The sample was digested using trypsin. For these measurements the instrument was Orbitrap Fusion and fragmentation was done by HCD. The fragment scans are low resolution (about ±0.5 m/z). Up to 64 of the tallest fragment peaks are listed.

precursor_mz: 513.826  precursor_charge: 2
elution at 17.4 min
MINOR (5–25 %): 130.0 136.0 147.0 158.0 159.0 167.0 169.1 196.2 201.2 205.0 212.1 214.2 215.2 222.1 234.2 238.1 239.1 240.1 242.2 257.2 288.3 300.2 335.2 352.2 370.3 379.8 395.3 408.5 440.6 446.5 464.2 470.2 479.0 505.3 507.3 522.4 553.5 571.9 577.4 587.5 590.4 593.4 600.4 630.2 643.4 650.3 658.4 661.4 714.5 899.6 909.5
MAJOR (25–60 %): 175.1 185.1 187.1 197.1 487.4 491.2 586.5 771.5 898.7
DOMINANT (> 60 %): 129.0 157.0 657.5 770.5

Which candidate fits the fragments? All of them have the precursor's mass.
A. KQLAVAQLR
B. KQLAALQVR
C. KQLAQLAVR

A, sequence KQLAVAQLR. Number of matched b and y ions: 9 for A, 7 for B and 7 for C.

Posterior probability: 99%
Assigned peaks: y7 (770.5), y6 (657.5), y8 (898.7), y1 (175.1), y7 isotope (771.5), y5 (586.5), y4 (487.4), y6 isotope (658.4), y8 isotope (899.6), y2 (288.3), y5 isotope (587.5), b5-18 (522.4), b3-18 (352.2), b3 (370.3), b2 (257.2), b6-18 (593.4)